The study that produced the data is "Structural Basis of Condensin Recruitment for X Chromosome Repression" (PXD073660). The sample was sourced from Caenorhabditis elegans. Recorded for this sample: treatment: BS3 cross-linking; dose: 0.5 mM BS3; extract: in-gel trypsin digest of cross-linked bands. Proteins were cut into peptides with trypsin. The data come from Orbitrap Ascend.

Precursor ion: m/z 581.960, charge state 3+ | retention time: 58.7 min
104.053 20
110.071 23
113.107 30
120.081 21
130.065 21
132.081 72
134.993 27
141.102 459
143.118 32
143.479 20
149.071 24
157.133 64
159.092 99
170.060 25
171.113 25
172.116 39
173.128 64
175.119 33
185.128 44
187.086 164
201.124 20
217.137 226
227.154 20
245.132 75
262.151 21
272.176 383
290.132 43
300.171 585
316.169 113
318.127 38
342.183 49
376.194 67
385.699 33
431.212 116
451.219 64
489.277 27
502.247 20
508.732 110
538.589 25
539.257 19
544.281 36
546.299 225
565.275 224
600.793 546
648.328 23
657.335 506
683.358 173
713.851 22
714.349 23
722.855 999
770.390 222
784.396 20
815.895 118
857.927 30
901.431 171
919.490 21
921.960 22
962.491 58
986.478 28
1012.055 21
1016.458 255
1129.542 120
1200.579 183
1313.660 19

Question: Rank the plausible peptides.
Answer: LWMIALDMSHGINSR (confident)

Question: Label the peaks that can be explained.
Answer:
* 104.053 = M immonium
* 110.071 = H immonium
* 143.118 = int. GI-CO
* 157.133 = int. IA-CO
* 159.092 = W immonium
* 171.113 = int. GI
* 175.119 = y1
* 185.128 = int. IA
* 217.137 = int. MI-CO
* 245.132 = int. MI
* 262.151 = y2
* 272.176 = a2
* 290.132 = int. WM-CO
* 300.171 = b2
* 316.169 = int. MIA
* 318.127 = int. WM
* 342.183 = y6++
* 376.194 = y3
* 385.699 = y7++
* 431.212 = b3
* 451.219 = y8++
* 489.277 = y4
* 502.247 = int. WMIA
* 508.732 = y9++
* 546.299 = y5
* 565.275 = y10++
* 600.793 = y11++
* 648.328 = y12-H2O++
* 657.335 = y12++
* 683.358 = y6
* 713.851 = y13-H2O++
* 714.349 = y13-NH3++
* 722.855 = y13++
* 770.390 = y7
* 815.895 = y14++
* 901.431 = y8
* 1016.458 = y9
* 1129.542 = y10
* 1200.579 = y11
* 1313.660 = y12

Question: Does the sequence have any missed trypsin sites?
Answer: Zero missed sites.

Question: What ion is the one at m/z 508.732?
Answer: The peak at m/z 508.732 comes from y9++, that is, the last 9 residues (DMSHGINSR), charge 2+.

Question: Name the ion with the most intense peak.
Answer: The signal at m/z 722.855 is annotated y13++: the last 13 residues (MIALDMSHGINSR), charge 2+.

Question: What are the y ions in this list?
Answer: y1, y2, y3, y4, y5, y6, y7, y8, y9, y10, y11, y12, y13 and y14.